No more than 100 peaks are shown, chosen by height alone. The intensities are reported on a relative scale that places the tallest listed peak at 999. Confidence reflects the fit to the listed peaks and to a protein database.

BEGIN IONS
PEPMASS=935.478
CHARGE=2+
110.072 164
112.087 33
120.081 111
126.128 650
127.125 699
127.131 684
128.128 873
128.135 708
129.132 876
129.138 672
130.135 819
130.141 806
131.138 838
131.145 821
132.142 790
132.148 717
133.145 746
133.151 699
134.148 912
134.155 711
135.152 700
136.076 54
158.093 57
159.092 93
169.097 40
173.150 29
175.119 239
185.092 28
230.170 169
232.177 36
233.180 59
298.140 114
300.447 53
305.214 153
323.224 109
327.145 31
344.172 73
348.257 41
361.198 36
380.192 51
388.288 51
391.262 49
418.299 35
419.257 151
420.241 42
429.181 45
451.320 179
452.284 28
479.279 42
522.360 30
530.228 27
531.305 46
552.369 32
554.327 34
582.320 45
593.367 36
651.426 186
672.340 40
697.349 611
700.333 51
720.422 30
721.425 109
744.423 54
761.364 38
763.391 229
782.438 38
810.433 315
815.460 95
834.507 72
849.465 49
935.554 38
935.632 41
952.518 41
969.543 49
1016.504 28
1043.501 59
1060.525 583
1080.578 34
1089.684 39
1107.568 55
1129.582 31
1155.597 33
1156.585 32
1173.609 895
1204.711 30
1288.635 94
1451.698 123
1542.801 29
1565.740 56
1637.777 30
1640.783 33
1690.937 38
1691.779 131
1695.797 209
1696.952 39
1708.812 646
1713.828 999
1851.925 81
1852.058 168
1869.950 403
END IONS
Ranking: {"[+304.2071]-NYDIPAEMTGLWR": "very high"}
Elemental formula: C78[13C]7H129N19[15N]2O24S
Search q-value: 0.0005
From protein: Chloride intracellular channel protein 5 (CLIC5, Q9NZA1)
Protein's organism: Homo sapiens
Interpreted peaks:
175.119  y(1)
361.198  y(2)
531.305  y(4)
763.391  y(6)
1060.525  y(9)
1173.609  y(10)
1288.635  y(11)
1451.698  y(12)
419.257  b(1)
582.320  b(2)
697.349  b(3)
810.433  b(4)
1107.568  b(7)
158.093  y(1)-NH3
344.172  y(2)-NH3
1043.501  y(9)-NH3
1155.597  y(10)-H2O
1156.585  y(10)-NH3
391.262  a(1)
554.327  a(2)
782.438  a(4)
1869.950  precursor
169.097  int PA
298.140  int PAE
429.181  int PAEM
530.228  int PAEMT
112.087  imm. R-NH3
136.076  imm. Y
159.092  imm. W
305.214  cleaved tag
126.128  reporter ion
127.125  reporter ion
127.131  reporter ion
128.128  reporter ion
128.135  reporter ion
129.132  reporter ion
129.138  reporter ion
130.135  reporter ion
130.141  reporter ion
131.138  reporter ion
131.145  reporter ion
132.142  reporter ion
132.148  reporter ion
133.145  reporter ion
133.151  reporter ion
134.148  reporter ion
134.155  reporter ion
135.152  reporter ion

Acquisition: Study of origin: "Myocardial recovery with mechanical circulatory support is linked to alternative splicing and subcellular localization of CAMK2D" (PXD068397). The origin of the sample is Homo sapiens. Digested with trypsin. The data come from Q Exactive HF-X. Note that fragments of known charge are reported as if singly charged.